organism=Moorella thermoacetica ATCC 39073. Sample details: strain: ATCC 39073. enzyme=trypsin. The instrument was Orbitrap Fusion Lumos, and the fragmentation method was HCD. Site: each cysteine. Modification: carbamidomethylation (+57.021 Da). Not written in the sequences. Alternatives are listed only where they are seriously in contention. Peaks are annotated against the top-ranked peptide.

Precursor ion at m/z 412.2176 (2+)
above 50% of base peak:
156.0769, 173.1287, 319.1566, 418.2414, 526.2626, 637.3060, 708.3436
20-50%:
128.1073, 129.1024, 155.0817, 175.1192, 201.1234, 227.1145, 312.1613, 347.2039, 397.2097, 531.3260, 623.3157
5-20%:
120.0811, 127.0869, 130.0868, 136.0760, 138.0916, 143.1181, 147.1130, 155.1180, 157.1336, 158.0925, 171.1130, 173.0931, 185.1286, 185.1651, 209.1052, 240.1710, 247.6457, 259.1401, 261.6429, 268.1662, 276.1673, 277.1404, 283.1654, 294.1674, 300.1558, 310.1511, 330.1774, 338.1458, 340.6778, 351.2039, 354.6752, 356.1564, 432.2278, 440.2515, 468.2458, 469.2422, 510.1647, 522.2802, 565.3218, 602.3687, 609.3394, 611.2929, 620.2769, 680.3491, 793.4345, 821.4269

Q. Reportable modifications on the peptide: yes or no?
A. No, there is none to report.

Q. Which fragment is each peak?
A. 156.0769 [y1], 526.2626 [y5], 173.1287 [a2], 312.1613 [y6++], 227.1145 [y2], 623.3157 [y6], 397.2097 [int. PGIE], 201.1234 [b2], 356.1564 [y3], 268.1662 [int. PGI], 469.2422 [y4], 338.1458 [y3-H2O], 468.2458 [int. PGIEA], 300.1558 [int. GIE], 209.1052 [y2-H2O]

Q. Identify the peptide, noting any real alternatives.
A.
* VTPGIEAH - 99%

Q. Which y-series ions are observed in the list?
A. y1, y2, y3, y4, y5 and y6.

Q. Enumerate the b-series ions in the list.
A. b2.

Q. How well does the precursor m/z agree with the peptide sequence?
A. Expected m/z 412.2191; deviation -3.5 ppm.

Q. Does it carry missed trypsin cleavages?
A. Count: 0.